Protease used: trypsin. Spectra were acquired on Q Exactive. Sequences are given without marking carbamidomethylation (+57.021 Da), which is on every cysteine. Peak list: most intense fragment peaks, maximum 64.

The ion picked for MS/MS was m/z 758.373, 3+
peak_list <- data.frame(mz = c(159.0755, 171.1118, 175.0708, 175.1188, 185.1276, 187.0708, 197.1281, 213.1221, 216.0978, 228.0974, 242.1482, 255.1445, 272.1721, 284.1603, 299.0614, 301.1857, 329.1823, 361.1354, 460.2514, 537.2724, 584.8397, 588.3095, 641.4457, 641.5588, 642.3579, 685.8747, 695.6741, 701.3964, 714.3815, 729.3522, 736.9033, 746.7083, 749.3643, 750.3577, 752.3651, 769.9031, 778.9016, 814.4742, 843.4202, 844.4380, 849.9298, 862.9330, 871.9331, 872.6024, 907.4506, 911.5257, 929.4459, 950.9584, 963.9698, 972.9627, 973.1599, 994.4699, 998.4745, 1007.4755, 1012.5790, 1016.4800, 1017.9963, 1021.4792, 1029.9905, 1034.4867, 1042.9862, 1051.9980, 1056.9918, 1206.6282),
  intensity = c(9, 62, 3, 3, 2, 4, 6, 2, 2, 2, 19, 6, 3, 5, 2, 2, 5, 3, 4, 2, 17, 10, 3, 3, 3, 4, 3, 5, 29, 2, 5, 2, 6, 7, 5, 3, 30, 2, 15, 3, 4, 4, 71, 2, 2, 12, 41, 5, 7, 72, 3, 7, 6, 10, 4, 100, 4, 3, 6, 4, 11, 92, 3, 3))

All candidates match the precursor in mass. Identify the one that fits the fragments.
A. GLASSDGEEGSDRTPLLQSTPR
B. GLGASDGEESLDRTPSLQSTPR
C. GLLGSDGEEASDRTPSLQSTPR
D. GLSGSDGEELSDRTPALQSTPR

Candidate A. Compare the matched b and y ions: 23 for A, 9 for B, 9 for C and 8 for D.

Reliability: 99%
Fragment ions:
159.0755	int(AS)
171.1118	b2
175.0708	int(SS)
175.1188	y1
185.1276	int(LA)
187.0708	int(GE)
216.0978	int(QS)
242.1482	b3
255.1445	y2-NH3
272.1721	y2
301.1857	a4
329.1823	b4
361.1354	int(ASSD)
460.2514	y4
584.8397	y10++
588.3095	y5
642.3579	y11++
685.8747	y12++
701.3964	y6
714.3815	y13++
752.3651	parent-H2O+++
769.9031	y14-H2O++
778.9016	y14++
814.4742	y7
843.4202	y15++
862.9330	y16-H2O++
871.9331	y16++
911.5257	y8
929.4459	y17++
950.9584	b19++
963.9698	y18-H2O++
972.9627	y18++
1007.4755	y19-H2O++
1012.5790	y9
1016.4800	y19++
1042.9862	y20-H2O++
1051.9980	y20++